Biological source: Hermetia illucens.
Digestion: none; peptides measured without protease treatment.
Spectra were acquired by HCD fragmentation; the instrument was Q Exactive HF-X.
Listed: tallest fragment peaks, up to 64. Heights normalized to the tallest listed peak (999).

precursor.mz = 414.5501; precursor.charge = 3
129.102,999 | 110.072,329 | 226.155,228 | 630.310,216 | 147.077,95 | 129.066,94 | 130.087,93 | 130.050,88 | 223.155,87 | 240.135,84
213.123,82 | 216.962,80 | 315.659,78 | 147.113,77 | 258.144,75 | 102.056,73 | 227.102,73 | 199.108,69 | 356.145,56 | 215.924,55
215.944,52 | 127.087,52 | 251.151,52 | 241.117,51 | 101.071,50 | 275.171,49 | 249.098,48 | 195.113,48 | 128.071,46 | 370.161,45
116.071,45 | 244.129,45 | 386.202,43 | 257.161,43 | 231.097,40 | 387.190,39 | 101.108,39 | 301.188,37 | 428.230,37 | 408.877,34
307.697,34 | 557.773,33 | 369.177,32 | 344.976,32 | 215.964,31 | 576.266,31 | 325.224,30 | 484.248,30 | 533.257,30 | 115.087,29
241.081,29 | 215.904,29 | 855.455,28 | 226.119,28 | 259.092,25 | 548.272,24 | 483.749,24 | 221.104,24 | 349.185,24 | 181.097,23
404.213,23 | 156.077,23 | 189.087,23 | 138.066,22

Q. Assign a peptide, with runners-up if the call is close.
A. KEEPKPEEQK (99%)

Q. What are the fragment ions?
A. {"101.07": "immonium Q", "101.11": "a1", "102.06": "immonium E", "129.10": "y1-H2O", "130.09": "y1-NH3", "147.11": "y1", "240.14": "b2-H2O", "241.12": "b2-NH3", "257.16": "y2-H2O", "258.14": "b2", "275.17": "y2", "315.66": "y5^2", "356.15": "internal EEP", "369.18": "b3-H2O", "370.16": "b3-NH3", "386.20": "y3-H2O", "387.19": "b3", "404.21": "y3", "408.88": "precursor-NH3^3", "428.23": "y7^2", "483.75": "y8-H2O^2", "484.25": "b4", "533.26": "y4", "548.27": "b9^2", "630.31": "y5", "855.46": "y7"}